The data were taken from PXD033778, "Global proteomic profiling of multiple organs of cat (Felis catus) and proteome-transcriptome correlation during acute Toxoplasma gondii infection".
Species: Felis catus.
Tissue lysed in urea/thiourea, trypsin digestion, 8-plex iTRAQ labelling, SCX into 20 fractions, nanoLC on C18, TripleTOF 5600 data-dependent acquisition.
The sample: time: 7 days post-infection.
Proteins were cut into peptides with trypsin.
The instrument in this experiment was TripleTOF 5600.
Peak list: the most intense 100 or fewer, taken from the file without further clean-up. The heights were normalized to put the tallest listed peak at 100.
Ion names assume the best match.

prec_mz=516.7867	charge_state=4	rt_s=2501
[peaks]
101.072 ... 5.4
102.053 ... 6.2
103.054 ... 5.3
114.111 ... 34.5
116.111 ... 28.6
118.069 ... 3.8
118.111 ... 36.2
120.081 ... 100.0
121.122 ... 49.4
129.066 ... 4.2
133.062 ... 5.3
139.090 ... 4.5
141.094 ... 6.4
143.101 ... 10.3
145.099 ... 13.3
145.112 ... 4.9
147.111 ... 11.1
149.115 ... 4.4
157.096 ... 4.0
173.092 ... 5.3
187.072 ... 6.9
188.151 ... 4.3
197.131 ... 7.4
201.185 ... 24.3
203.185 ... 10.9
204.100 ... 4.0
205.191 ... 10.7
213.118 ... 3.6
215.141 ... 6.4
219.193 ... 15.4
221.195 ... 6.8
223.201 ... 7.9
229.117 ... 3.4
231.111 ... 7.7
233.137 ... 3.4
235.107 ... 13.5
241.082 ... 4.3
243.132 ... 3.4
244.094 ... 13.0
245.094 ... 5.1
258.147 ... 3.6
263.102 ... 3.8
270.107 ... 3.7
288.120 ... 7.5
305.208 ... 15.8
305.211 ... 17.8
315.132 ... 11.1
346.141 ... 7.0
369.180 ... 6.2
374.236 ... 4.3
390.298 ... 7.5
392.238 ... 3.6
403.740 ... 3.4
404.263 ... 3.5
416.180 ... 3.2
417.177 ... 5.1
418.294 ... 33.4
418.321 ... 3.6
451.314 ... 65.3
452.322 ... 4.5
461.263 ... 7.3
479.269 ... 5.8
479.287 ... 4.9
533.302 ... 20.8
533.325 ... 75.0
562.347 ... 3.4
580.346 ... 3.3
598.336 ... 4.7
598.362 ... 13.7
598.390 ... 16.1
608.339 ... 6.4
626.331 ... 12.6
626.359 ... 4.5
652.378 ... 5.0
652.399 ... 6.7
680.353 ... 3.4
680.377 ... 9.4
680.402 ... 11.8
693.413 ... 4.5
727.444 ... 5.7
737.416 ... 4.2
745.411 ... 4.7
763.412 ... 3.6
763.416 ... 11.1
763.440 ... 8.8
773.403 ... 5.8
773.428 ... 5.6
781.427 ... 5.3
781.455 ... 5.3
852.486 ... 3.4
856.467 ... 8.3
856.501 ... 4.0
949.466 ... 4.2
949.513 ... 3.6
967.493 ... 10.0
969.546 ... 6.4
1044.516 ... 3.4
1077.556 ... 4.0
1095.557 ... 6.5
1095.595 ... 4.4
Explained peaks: 451.314 y1, 598.390 y2, 856.467 y4, 969.546 y5, 418.294 b1, 533.325 b2, 680.402 b3, 781.427 b4, 852.486 b5, 967.493 b6, 1095.557 b7, 763.440 b4-H2O, 1077.556 b7-H2O, 390.298 a1, 652.399 a3, 270.107 internal TAD-H2O, 288.120 internal TAD, 101.072 imm(Q), 102.053 imm(E), 305.211 whole tag, 114.111 reporter ion, 116.111 reporter ion, 118.111 reporter ion, 121.122 reporter ion, 452.322 y1 iso1
What it could be: {"(itraq8)-IDFTADQIEEFK(itraq8)": 0.90}
Mods: an iTRAQ 8-plex tag on the N-terminus and an iTRAQ 8-plex tag on K12
Calculated monoisotopic mass: 2063.1036 Da
Error: +6.8 ppm
Bonds covered: 10 of 11
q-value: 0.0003
Organism: Felis catus